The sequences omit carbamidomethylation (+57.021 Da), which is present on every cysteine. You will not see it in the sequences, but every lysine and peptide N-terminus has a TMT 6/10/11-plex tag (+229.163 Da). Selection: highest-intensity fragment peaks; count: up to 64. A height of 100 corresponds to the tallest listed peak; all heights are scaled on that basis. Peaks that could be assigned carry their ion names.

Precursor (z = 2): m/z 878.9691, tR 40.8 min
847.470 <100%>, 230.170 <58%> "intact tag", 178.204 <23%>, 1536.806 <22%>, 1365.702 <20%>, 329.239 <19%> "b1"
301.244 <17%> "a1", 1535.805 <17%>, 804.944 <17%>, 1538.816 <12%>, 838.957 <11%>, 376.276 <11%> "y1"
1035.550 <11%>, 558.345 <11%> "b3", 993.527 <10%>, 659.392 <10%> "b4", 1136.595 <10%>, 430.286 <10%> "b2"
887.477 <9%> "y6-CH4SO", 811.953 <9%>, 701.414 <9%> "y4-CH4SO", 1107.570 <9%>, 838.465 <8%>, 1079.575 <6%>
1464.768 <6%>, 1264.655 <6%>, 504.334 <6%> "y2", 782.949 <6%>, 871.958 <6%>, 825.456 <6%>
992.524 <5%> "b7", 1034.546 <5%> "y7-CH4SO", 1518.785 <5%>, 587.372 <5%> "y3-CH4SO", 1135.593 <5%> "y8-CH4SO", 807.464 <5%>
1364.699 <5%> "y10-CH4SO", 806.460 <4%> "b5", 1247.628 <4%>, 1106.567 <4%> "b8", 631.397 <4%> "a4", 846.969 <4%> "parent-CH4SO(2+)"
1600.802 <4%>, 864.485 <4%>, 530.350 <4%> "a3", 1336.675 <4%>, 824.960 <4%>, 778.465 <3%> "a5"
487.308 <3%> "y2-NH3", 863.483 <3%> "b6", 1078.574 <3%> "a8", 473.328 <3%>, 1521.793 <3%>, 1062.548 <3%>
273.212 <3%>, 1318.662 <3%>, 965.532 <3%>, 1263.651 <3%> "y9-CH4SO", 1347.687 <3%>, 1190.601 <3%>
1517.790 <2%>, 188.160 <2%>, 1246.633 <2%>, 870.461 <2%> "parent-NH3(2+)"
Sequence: VTQTFGENM[Oxidation]QK - very high
Monoisotopic mass: 1755.9231 Da
Share of listed intensity explained: 38%
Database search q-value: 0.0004
Precursor neutral mass: 1755.924 Da

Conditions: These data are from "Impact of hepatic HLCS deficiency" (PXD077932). Taxonomy: Mus musculus. Recorded for this sample: run type: fraction series; material: liver; genotype: Hlcs floxed; time: 24 h fasted; tmt mix: eGFP-injected control and iCre-injected Hlcs liver knockout; fraction: 3. Digestion of the proteins employed trypsin. MS2 spectra: HCD, acquired on Orbitrap Fusion Lumos.